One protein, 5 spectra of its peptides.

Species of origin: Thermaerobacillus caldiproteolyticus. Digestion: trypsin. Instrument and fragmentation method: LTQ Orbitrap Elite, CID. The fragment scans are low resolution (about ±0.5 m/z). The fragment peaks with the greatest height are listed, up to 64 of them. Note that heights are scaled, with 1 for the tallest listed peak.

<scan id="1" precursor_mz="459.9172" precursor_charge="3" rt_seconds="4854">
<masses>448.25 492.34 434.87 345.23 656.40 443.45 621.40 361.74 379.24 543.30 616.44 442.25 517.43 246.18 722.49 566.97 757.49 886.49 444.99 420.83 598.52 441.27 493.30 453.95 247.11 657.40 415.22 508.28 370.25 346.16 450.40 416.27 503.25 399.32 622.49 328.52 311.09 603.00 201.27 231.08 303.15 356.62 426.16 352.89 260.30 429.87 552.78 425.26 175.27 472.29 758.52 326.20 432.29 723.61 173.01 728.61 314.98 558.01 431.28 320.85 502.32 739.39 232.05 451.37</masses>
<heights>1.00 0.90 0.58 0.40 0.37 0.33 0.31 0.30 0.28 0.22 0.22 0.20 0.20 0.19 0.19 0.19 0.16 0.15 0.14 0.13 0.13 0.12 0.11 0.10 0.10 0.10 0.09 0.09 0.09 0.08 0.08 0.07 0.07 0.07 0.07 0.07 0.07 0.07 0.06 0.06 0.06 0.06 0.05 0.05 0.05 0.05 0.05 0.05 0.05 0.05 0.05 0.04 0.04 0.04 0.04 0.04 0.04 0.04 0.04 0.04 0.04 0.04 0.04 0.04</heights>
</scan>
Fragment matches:
y1 +R	175.27
y2 +A	246.18
y3 +V	345.23
y4 +F	492.34
y5 +E	621.40
y6 +T	722.49
y6++	361.74
b4	472.29
b5 +A	543.30
b6 +L	656.40
b7 +T	757.49
b7++	379.24
b8 +E	886.49
b9++ +F	517.43
b10++ +V	566.97
y8-H2O++	444.99
y11-H2O++	616.44
b7-H2O	739.39
b7-H2O++	370.25
b8-H2O++	434.87
b9-H2O++	508.28
y4 isotope	493.30
y5 isotope	622.49
b6 isotope	657.40
y6 isotope	723.61
b7 isotope	758.52
Putative IDs:
1. KDIDALTEFVAR, probability 99%

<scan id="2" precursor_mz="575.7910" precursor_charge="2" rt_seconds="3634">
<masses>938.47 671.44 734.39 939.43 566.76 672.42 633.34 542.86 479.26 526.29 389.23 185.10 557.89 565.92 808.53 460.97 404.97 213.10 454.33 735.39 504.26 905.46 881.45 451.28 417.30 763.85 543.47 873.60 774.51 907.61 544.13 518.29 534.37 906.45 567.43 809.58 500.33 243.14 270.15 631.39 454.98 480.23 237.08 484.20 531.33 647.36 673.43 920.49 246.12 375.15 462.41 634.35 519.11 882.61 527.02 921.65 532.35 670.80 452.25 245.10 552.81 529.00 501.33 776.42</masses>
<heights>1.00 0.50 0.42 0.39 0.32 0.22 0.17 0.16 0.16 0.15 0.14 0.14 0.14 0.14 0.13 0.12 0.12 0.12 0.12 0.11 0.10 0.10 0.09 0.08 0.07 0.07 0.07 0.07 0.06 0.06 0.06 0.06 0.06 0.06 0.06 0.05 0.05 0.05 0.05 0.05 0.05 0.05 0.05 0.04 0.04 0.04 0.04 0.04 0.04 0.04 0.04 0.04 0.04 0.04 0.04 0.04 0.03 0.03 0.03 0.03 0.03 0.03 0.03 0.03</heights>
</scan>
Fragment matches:
y2 +AR	246.12
y3 +E	375.15
y4 +E	504.26
y5 +E	633.34
y6 +T	734.39
y7 +F	881.45
y8 +G	938.47
y9++ +L	526.29
b2 +VL	213.10
b3 +G	270.15
b4 +F	417.30
b5 +T	518.29
b6 +E	647.36
b7 +E	776.42
b8 +E	905.46
y8-H2O	920.49
y8-H2O++	460.97
b5-H2O	500.33
a2	185.10
a4	389.23
prec-H2O++	566.76
y5 isotope	634.35
y6 isotope	735.39
y7 isotope	882.61
b8 isotope	906.45
y8 isotope	939.43
Putative IDs:
1. VLGFTEEEAR, probability 99%

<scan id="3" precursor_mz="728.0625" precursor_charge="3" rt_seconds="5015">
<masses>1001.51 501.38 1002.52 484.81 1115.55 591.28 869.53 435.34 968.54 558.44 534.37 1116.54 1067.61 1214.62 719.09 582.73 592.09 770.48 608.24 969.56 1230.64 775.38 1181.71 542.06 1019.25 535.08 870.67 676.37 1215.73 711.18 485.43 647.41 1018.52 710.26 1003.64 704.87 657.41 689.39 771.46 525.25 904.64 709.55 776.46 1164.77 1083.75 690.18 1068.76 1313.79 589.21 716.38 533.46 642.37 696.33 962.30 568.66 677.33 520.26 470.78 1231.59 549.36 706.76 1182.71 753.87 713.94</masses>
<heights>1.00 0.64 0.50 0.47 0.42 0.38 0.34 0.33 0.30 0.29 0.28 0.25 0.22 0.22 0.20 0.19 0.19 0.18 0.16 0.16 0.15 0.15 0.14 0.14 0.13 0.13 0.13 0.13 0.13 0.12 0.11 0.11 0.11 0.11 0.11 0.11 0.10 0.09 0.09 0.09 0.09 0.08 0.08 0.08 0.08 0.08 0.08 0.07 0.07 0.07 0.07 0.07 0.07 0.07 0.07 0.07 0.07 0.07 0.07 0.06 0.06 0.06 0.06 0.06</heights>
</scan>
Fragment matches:
y5	589.21
y6 +S	676.37
y7 +V	775.38
y9 +PE	1001.51
y9++	501.38
y10 +N	1115.55
y10++	558.44
y11 +V	1214.62
y11++	608.24
y12 +V	1313.79
y12++	657.41
y13++ +V	706.76
b6	642.37
b7 +Q	770.48
b8 +V	869.53
b8++	435.34
b9 +V	968.54
b9++	484.81
b10 +V	1067.61
b10++	534.37
b11 +N	1181.71
b11++	591.28
b13++ +PE	704.87
b14++ +V	753.87
b19++	1018.52
y10-H2O++	549.36
b5-H2O or b10-H2O++	525.25
y6 isotope	677.33
b7 isotope	771.46
y7 isotope	776.46
b8 isotope	870.67
b9 isotope	969.56
y9 isotope	1002.52
b10 isotope	1068.76
y10 isotope	1116.54
b11 isotope	1182.71
y11 isotope	1215.73
Putative IDs:
1. DRTGIVQVVVNPEVSEEALK, probability 99%

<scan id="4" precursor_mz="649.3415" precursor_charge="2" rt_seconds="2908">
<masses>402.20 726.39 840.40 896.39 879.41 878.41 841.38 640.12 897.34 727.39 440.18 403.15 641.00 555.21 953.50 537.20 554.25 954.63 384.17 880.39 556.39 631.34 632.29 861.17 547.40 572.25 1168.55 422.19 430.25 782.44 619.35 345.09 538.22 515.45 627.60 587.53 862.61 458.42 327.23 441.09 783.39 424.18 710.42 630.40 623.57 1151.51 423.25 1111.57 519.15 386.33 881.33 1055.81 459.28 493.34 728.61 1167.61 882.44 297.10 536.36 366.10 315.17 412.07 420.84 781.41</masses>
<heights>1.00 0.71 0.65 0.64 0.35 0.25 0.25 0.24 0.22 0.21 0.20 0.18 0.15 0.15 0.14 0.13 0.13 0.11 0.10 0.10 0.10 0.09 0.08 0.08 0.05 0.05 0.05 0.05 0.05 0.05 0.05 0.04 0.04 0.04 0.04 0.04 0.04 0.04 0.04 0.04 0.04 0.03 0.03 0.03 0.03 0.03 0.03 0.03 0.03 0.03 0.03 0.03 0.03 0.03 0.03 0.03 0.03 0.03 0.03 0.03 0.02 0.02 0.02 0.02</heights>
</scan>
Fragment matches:
y4	402.20
y6++ +NI	315.17
y7 +P	726.39
y8 +N	840.40
y8++	420.84
y9 +I	953.50
y11 +GT	1111.57
b4	345.09
b6 +IN	572.25
b9 +PNI	896.39
b12 +PTG	1151.51
y4-H2O	384.17
b4-H2O	327.23
b5-H2O	440.18
b6-H2O	554.25
b6-NH3	555.21
b9-H2O	878.41
b9-NH3	879.41
a5	430.25
prec-H2O++	640.12
y4 isotope	403.15
b5-H2O isotope	441.09
y7 isotope	727.39
y8 isotope	841.38
b9-NH3 isotope	880.39
b9 isotope	897.34
Putative IDs:
1. GEGTINPNIPTGK, probability 99%

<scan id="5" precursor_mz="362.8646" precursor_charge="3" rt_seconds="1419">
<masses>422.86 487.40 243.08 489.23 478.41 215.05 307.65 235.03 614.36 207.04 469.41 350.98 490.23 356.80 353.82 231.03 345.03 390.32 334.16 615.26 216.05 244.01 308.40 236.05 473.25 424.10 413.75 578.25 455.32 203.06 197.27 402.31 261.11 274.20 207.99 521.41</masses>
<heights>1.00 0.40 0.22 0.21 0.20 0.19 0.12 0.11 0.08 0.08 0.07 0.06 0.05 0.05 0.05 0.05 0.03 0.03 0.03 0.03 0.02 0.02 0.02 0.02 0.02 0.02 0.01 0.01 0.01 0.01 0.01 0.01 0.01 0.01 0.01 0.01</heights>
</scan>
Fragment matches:
y5	614.36
y5++	307.65
y7++ +TE	422.86
y8++ +E	487.40
b2 +LE	243.08
y8-H2O++	478.41
b6-H2O++	334.16
a2	215.05
y5 isotope	615.26
Putative IDs:
1. LETEPDKVR, probability 95%

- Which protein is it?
  Aspartate--tRNA(Asp/Asn) ligase (aspS, A0A7V9Z3Y5).

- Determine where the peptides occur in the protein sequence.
  DRTGIVQVVVNPEVSEEALK (42-61), GEGTINPNIPTGK (82-94), KDIDALTEFVAR (338-349), LETEPDKVR (464-472), VLGFTEEEAR (504-513).

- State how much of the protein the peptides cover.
  A total of 64 of 591 residues (11%).